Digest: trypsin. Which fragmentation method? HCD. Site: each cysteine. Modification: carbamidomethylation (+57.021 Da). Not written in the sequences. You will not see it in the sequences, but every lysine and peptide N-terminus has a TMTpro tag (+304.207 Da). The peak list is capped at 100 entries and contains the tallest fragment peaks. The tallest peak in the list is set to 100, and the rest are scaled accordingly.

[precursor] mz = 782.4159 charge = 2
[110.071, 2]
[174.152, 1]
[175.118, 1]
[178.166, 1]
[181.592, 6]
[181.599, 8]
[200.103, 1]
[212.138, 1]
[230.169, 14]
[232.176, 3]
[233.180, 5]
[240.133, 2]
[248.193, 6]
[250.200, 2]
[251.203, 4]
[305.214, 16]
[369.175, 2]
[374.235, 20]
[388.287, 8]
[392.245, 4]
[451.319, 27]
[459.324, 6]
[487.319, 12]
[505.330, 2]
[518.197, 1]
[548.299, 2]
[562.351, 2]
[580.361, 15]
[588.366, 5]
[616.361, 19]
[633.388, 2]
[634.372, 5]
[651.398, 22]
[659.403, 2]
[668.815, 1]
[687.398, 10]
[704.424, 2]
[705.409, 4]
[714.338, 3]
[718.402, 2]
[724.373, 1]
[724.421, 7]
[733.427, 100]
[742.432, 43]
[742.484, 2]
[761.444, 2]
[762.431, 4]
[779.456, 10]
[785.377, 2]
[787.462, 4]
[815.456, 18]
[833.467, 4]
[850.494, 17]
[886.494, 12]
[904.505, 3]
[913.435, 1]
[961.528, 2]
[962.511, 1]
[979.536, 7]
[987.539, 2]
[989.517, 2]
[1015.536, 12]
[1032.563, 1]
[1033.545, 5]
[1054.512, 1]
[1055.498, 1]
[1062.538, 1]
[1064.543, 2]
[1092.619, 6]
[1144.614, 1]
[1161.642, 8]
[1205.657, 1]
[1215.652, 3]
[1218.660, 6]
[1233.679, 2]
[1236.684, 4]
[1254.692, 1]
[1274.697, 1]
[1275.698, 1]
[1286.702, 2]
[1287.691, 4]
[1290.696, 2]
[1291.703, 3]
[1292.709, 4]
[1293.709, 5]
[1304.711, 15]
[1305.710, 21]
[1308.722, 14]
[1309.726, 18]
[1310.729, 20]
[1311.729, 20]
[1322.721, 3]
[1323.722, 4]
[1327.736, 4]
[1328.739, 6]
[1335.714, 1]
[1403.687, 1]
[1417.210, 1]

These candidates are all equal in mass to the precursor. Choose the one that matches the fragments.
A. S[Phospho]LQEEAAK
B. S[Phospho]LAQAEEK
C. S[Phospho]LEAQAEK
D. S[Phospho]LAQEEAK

Answer C: S[Phospho]LEAQAEK. Matching b and y ions: 3 for A, 4 for B, 10 for C and 5 for D.

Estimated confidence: confident
Explained peaks: internal AQ (200.10), tag ion (305.21), y1 (451.32), b2-H3PO4 (487.32), y2-H2O (562.35), y2 (580.36), b3-H3PO4 (616.36), y3-H2O (633.39), y3-NH3 (634.37), y3 (651.40), b4-H3PO4 (687.40), b3 (714.34), parent-H3PO4++ (733.43), y4-H2O (761.44), y4-NH3 (762.43), y4 (779.46), b4 (785.38), b5-H3PO4 (815.46), y5-NH3 (833.47), y5 (850.49), b6-H3PO4 (886.49), b5 (913.44), y6-H2O (961.53), y6-NH3 (962.51), y6 (979.54), b7-H3PO4 (1015.54), y7 (1092.62)